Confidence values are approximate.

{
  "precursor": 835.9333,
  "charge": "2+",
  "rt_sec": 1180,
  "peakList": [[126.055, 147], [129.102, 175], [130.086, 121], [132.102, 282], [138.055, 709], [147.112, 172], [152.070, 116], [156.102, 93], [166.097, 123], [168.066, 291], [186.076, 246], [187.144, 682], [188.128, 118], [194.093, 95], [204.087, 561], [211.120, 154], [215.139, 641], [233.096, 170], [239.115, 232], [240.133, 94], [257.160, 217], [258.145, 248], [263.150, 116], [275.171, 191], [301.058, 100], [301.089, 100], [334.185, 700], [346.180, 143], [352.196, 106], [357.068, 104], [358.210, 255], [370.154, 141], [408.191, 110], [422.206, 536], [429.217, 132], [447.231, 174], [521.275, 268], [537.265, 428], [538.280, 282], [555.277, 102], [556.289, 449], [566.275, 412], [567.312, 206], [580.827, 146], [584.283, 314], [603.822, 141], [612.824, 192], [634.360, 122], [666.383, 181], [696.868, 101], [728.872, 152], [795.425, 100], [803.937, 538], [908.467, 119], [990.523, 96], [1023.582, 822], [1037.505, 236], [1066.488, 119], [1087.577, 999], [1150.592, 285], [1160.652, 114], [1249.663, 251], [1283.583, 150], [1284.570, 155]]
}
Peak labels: 147.112 is y1; 275.171 is y2; 422.206 is y3; 521.275 is y4; 634.360 is y5; 990.523 is y8; 1087.577 is y9; 612.824 is y10 2+; 728.872 is y12 2+; 215.139 is b2; 346.180 is b3; 447.231 is b4; 584.283 is b5; 908.467 is b8; 1037.505 is b9; 1150.592 is b10; 1249.663 is b11; 129.102 is y1-H2O; 130.086 is y1-NH3; 257.160 is y2-H2O; 258.145 is y2-NH3; 358.210 is y3-CH4SO; 1023.582 is y9-CH4SO; 580.827 is y10-CH4SO 2+; 603.822 is y10-H2O 2+; 696.868 is y12-CH4SO 2+; 429.217 is b4-H2O; 566.275 is b5-H2O; 187.144 is a2; 556.289 is a5; 803.937 is p-CH4SO 2+; 211.120 is internal TH-CO; 233.096 is internal MT; 239.115 is internal TH; 334.185 is internal HPV; 370.154 is internal MTH; 567.312 is internal PVQEL; 666.383 is internal PVQELV
Top candidate: TIMTHPVQELVM[Oxidation]QK
Certainty: 99%
PTMs: oxidation on M12 | Elemental formula: C72H123N19O22S2 | Theoretical neutral mass: 1669.8531 Da | Precursor mass error: -0.7 ppm | Matched intensity: 69% | Cleavages seen: 11 of 13 | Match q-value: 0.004 | From protein: Big-1 domain-containing protein (BIY37_00310, A0A1V6M3I7) | Protein positions: 46-59 | Protein's organism: Candidatus Brocadia

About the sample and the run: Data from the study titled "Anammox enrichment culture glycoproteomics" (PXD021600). Organisms in this study: Candidatus Kuenenia stuttgartensis and Candidatus Brocadia sapporoensis. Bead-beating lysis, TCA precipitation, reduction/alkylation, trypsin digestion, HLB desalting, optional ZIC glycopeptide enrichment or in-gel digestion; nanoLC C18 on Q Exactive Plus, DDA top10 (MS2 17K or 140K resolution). The sample: material: enrichment culture biomass. Digest: trypsin. The experiment used HCD for fragmentation.